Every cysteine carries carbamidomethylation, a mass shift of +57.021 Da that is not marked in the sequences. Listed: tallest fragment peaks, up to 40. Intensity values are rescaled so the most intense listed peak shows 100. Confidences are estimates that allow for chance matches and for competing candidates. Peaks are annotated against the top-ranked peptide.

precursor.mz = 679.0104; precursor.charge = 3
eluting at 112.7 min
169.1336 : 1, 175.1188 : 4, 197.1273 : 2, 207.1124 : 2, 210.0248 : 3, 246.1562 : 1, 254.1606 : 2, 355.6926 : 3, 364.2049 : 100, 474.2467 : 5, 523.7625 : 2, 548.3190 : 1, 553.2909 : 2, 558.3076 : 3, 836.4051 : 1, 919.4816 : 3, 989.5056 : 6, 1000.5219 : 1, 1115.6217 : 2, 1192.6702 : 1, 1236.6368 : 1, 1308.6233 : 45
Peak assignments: 175.1188 -> y1, 246.1562 -> y2, 474.2467 -> y4, 364.2049 -> y6^2+, 989.5056 -> b9, 523.7625 -> b10^2+, 1308.6233 -> b12, 355.6926 -> y6-NH3^2+, 207.1124 -> a2, 254.1606 -> internal PR, 553.2909 -> internal PRPMA
Sequences that fit: {"AYIGAERIDGFDPRPMAR": "90%"}
Error: -0.6 ppm | Share of listed intensity explained: 90% | Cleavages seen: 6 of 17 | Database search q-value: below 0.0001 | Taxon: Pseudomonas aeruginosa | Neutral mass: 2034.009 Da

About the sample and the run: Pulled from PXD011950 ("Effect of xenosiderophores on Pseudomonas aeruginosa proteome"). Derived from Pseudomonas aeruginosa PAO1. Conditions of this sample: strain: PAO1; material: cell lysate; medium: iron-starvation medium. Proteins were subjected to digestion with trypsin. Run on Q Exactive.